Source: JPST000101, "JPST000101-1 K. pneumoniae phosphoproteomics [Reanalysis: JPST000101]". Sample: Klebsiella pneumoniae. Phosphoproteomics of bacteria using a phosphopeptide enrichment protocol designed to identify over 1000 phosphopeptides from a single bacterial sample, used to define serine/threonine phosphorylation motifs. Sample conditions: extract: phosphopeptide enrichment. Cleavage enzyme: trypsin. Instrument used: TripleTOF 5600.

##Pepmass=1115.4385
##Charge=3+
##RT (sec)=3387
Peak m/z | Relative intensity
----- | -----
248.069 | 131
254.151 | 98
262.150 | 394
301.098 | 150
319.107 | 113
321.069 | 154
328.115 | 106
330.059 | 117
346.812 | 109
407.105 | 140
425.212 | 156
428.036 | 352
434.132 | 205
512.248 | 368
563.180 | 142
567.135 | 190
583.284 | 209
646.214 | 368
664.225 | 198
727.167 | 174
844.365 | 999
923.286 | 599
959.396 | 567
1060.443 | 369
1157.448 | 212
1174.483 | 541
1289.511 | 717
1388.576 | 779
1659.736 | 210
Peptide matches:
* C[+57.0215]SADETPVC[+57.0215]C[+57.0215]C[+57.0215]MDVGTIVDNTDC[+57.0215]TASYSR | 99%
PTMs: carbamidomethylation on C1, carbamidomethylation on C9, carbamidomethylation on C10, carbamidomethylation on C11 and carbamidomethylation on C23
Formula: C129H206N38O54S6
Theoretical neutral mass: 3343.2866 Da
Precursor error: +2.1 ppm
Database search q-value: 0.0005
Measured neutral mass: 3343.294 Da
Stretches of unproven order: C1-S2, P7-V14, G15-I17, C23-T24, S28-R29
Matched peaks: 248.069 [b(2)], 262.150 [y(2)], 301.098 [b(3)-H2O], 319.107 [b(3)], 321.069 [internal-C[+57.0215]C[+57.0215]], 407.105 [internal-C[+57.0215]MD], 425.212 [y(3)], 434.132 [b(4)], 512.248 [y(4)], 563.180 [b(5)], 567.135 [internal-C[+57.0215]C[+57.0215]MD], 583.284 [y(5)], 646.214 [b(6)-H2O], 664.225 [b(6)], 844.365 [y(7)], 959.396 [y(8)], 1060.443 [y(9)], 1157.448 [y(10)-NH3], 1174.483 [y(10)], 1289.511 [y(11)], 1388.576 [y(12)], 1659.736 [y(15)]